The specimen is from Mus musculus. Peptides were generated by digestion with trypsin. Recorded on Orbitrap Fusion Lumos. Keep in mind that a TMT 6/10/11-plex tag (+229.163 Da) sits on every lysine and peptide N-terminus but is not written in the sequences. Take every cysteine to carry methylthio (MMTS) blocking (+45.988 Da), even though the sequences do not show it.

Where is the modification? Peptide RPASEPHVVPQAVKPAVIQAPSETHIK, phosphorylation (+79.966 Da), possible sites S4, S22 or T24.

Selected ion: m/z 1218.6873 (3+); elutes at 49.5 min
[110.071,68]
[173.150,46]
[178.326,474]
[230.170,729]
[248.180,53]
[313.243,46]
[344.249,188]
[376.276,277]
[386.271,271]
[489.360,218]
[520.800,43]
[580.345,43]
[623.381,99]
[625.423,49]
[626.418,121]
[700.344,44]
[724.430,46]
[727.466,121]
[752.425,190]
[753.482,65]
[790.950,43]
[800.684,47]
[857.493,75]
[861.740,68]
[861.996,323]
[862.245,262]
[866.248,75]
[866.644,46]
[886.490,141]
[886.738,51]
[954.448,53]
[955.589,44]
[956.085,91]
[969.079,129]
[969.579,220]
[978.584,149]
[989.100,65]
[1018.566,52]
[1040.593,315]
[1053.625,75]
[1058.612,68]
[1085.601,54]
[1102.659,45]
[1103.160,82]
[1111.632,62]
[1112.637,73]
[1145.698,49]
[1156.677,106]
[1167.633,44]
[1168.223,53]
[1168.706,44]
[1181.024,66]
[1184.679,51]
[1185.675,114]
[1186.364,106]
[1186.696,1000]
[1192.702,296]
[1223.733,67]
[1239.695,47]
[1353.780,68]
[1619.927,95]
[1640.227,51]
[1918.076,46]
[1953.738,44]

The site that agrees with y7 at 1040.593, y18 2+ at 1186.696 and y13 at 1619.927 is S4 and not S22. y4 at 727.466, y7 at 1040.593 and y18 2+ at 1186.696 will fit S4 but will not fit T24. The location is S4: RPAS(+79.97)EPHVVPQAVKPAVIQAPSETHIK.

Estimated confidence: firm, 99%
Peak annotations: [(110.071, "imm. H"), (230.170, "cleaved tag"), (376.276, "y1"), (386.271, "b1"), (489.360, "y2"), (520.800, "y7 2+"), (580.345, "PAVIQA internal"), (623.381, "b4-H3PO4"), (625.423, "AVKP internal"), (626.418, "y3"), (727.466, "y4"), (752.425, "b5-H3PO4"), (753.482, "PQAVK internal"), (969.079, "b14-H3PO4 2+"), (969.579, "b14-H3PO4 2+ M+1"), (989.100, "y14 2+"), (1040.593, "y7"), (1085.601, "b8-H3PO4"), (1102.659, "b17-H3PO4 2+"), (1103.160, "b17-H3PO4 2+ M+1"), (1111.632, "y8"), (1112.637, "y8 M+1"), (1184.679, "b9-H3PO4"), (1186.696, "y18 2+"), (1239.695, "y9"), (1619.927, "y13")]